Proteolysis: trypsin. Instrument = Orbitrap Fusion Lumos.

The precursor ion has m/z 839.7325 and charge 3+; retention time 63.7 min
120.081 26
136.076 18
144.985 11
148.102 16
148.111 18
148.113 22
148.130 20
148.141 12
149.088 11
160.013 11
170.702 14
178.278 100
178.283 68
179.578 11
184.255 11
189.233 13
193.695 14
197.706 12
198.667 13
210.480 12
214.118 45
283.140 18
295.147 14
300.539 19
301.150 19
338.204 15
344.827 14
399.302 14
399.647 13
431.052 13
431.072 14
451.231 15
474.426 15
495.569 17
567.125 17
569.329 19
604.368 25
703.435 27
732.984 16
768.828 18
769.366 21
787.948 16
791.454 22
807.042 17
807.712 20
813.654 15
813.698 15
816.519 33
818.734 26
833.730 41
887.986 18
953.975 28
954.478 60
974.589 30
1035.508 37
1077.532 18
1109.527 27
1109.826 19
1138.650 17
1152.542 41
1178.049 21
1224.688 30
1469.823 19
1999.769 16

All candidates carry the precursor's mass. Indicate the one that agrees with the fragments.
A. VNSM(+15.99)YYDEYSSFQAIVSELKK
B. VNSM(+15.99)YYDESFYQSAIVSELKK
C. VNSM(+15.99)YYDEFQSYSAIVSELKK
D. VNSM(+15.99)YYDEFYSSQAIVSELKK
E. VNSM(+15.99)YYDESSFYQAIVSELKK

C, peptide VNSM(+15.99)YYDEFQSYSAIVSELKK.

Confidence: 0.99
Annotation:
ion	m/z
y5	604.368
y6	703.435
y7	816.519
y9	974.589
y10++	569.329
y11	1224.688
y16++	953.975
y17++	1035.508
y19++	1152.542
b2	214.118
b3	301.150
b3-H2O	283.140
p-H2O+++	833.730
F immonium	120.081
Y immonium	136.076
y16++ 13C	954.478